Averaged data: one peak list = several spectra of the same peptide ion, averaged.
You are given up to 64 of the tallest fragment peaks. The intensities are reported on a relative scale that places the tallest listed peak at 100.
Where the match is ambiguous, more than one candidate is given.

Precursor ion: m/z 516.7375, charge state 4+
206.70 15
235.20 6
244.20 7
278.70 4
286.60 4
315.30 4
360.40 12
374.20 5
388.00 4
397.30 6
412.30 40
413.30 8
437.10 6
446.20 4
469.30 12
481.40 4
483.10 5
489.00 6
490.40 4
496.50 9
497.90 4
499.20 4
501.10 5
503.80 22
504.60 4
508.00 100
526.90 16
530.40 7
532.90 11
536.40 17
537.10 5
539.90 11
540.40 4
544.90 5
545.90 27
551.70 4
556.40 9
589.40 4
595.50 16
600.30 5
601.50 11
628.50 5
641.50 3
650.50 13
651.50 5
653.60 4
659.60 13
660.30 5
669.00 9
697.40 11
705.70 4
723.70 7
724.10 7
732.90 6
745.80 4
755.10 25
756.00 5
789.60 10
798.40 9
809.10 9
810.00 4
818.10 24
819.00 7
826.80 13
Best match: YVHEAFGM[Oxidation]HTFGDSGPAPK
Posterior probability: 99%
Modified residues: oxidation on M8 | Elemental formula: C93H130N24O28S | Organism: Schizosaccharomyces pombe | Order not shown by the fragments: Y1-V2, H3-A5, G7-H9, P18-K19
Marked peaks: y4 2+ = 206.70; y2 = 244.20; y3 = 315.30; y4 = 412.30; y4 13C = 413.30; y5 = 469.30; b13 3+ = 503.80; b14 3+ = 532.90; b9 2+ = 544.90; y6 = 556.40; b10 2+ = 595.50; b5 = 600.30; y17 3+ = 601.50; y13-H2O 2+ = 650.50; y13 2+ = 659.60; b11 2+ = 669.00; b12 2+ = 697.40; y14 2+ = 732.90; b13 2+ = 755.10; b14-H2O 2+ = 789.60; b14 2+ = 798.40; b15-H2O 2+ = 818.10; b15 2+ = 826.80

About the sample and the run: This sample is of Schizosaccharomyces pombe origin. Fragmentation = CID. The fragment scans are low resolution (about ±0.5 m/z).